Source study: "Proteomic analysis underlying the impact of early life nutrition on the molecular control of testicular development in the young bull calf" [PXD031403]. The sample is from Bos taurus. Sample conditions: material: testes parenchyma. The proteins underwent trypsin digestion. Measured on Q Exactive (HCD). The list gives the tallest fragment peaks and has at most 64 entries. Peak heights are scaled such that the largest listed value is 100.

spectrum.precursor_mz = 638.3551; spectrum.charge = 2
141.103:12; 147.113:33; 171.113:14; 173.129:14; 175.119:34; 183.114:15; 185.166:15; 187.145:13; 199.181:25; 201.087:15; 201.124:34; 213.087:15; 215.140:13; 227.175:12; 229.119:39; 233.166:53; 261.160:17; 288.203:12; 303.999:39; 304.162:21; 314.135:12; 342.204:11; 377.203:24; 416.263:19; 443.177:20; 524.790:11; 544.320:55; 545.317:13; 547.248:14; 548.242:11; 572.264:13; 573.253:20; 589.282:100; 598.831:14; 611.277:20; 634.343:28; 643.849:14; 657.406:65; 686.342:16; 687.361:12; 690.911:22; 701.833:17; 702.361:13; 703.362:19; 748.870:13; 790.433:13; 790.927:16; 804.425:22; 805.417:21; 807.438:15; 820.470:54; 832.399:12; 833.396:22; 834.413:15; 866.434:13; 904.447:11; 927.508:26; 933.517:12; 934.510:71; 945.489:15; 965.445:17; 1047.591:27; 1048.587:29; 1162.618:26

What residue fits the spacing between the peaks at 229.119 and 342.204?
gap=113.085; residue=leucine or isoleucine (L/I); residue mass=113.084

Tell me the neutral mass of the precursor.
1274.696 Da, where the mass equals 2 times (m/z − 1.00728).

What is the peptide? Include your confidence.
IDLNYLQQLR (99%)

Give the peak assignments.
175.119,y1
201.124,a2
229.119,b2
288.203,y2
342.204,b3
416.263,y3
544.320,y4
657.406,y5
820.470,y6
934.510,y7
1047.591,y8
1048.587,y8 M+1
1162.618,y9